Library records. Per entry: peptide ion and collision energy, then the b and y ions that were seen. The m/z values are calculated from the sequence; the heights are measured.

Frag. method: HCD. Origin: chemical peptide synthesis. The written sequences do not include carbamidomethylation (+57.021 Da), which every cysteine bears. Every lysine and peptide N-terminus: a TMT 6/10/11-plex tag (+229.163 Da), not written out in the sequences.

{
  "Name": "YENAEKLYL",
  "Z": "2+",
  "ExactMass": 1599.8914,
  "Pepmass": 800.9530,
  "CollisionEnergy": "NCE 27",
  "mz_array": [393.234,522.276,597.332,636.319,653.874,707.356,735.406,765.507,836.399,894.550,965.587,1079.630,1208.672],
  "intensity_array": [15,16,27,7,70,5,100,12,11,3,4,8,7],
  "label": ["b1","b2","b6^2","b3","b7^2","b4","b8^2","y4","b5","y5","y6","y7","y8"]
}

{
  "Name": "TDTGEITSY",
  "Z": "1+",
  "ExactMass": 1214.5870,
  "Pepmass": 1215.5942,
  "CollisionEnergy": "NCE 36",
  "mz_array": [331.218,446.245,547.292,604.314,733.357,846.441,947.488,1034.520],
  "intensity_array": [15,65,12,27,100,19,5,2],
  "label": ["b1","b2","b3","b4","b5","b6","b7","b8"]
}

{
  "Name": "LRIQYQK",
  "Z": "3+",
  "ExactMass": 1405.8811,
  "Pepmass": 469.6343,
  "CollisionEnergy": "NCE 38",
  "mz_array": [250.181,306.723,334.202,343.254,370.753,376.276,452.284,499.355,504.334,516.314,532.824,612.439,667.398,740.498,795.456,903.561,908.540,1031.620],
  "intensity_array": [22,4,4,14,14,100,4,4,63,16,8,16,45,4,10,6,6,6],
  "label": ["b2^2","b3^2","y3^2","b1","b4^2","y1","b5^2","b2","y2","b6^2","y6^2","b3","y3","b4","y4","b5","y5","b6"]
}